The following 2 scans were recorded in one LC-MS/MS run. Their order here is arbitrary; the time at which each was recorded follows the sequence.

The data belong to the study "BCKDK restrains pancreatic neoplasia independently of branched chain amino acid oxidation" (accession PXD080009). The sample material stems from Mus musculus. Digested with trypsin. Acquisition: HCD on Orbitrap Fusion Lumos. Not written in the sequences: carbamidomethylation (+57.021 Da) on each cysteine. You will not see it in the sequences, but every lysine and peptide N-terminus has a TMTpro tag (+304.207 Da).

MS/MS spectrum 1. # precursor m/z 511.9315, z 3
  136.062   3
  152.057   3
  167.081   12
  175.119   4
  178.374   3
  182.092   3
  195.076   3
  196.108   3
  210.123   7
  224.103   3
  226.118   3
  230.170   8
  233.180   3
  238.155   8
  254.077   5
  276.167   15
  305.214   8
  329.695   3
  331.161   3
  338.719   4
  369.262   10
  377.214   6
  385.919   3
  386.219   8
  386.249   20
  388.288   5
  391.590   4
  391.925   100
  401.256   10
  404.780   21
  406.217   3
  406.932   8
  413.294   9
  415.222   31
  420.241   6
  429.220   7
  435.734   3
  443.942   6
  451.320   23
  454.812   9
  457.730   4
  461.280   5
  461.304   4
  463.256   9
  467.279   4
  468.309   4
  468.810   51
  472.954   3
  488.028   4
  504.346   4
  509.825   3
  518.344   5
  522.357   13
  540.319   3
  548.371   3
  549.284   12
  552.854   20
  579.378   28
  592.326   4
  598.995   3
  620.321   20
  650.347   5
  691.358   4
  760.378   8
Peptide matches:
#1 DEAAS(ph)PGAK, 99%
Interpreted peaks:
* 226.118 = internal-PGA
* 305.214 = cleaved tag
* 338.719 = y4^2+
* 420.241 = b1
* 451.320 = y1
* 504.346 = y2-H2O
* 522.357 = y2
* 549.284 = b2
* 579.378 = y3
* 592.326 = a3
* 620.321 = b3
* 691.358 = b4
* 760.378 = b5-H3PO4
Retention time: 46.8 min

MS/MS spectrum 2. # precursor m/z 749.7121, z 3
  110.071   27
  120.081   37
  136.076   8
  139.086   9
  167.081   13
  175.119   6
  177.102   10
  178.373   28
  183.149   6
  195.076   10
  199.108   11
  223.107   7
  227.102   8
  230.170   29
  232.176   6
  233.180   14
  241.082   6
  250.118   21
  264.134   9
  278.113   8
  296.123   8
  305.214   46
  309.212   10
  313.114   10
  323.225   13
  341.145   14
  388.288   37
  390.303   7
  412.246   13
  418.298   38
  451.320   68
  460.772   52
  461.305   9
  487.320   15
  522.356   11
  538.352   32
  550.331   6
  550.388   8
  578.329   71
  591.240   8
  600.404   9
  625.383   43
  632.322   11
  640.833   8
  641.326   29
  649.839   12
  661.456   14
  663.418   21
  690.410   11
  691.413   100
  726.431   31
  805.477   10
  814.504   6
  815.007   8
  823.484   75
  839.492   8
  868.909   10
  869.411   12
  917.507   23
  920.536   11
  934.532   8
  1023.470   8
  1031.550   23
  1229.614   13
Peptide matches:
#1 LCLPENES(ph)PPTSSK, 99%
Interpreted peaks:
* 199.108 = internal-PT
* 227.102 = internal-PE
* 305.214 = cleaved tag
* 341.145 = internal-PEN
* 390.303 = a1
* 412.246 = y5^2+
* 418.298 = b1
* 451.320 = y1
* 460.772 = y6^2+
* 538.352 = y2
* 550.331 = a2
* 578.329 = b2
* 625.383 = y3
* 663.418 = a3
* 691.413 = b3
* 726.431 = y4
* 805.477 = y5-H2O
* 823.484 = y5
* 917.507 = b5
* 920.536 = y6
* 1031.550 = b6
* 1229.614 = b8-H3PO4
Retention time: 98.4 min